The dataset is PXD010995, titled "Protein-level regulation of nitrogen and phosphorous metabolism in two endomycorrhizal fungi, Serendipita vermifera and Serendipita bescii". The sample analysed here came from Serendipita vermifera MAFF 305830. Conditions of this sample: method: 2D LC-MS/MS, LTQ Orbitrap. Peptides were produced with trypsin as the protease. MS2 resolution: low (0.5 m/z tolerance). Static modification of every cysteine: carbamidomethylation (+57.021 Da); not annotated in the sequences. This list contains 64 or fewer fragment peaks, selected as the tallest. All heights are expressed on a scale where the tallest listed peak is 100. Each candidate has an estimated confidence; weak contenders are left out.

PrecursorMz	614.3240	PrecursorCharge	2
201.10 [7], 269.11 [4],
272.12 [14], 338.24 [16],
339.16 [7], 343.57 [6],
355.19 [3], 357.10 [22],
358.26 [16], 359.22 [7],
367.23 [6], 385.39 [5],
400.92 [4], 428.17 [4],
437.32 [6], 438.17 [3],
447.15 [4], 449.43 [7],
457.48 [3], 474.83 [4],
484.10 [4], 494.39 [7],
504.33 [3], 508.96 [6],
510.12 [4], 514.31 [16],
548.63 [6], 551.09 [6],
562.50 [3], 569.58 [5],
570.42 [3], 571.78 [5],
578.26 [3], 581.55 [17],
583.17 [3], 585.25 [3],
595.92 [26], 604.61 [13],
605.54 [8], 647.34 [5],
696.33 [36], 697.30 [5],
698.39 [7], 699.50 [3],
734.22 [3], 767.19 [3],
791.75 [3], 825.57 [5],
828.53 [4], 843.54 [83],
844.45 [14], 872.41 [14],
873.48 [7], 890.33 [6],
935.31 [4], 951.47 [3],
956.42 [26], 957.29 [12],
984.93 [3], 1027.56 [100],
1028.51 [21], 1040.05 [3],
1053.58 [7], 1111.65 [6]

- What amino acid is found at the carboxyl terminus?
  R, arginine.

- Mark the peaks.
  338.24 (y2) | 437.32 (y3) | 494.39 (y4) | 581.55 (y5) | 696.33 (y6) | 843.54 (y7) | 956.42 (y8) | 1027.56 (y9) | 201.10 (b2) | 272.12 (b3) | 385.39 (b4) | 647.34 (b6) | 1053.58 (b10) | 825.57 (y7-H2O) | 367.23 (b4-H2O) | 872.41 (b9-H2O) | 357.10 (a4) | 514.31 (b5-H2O or y9++) | 697.30 (y6 isotope) | 844.45 (y7 isotope) | 873.48 (b9-H2O isotope) | 957.29 (y8 isotope) | 1028.51 (y9 isotope)

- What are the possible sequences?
  TVALFDSGVYR, very high

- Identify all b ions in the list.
  b2, b3, b4, b6 and b10.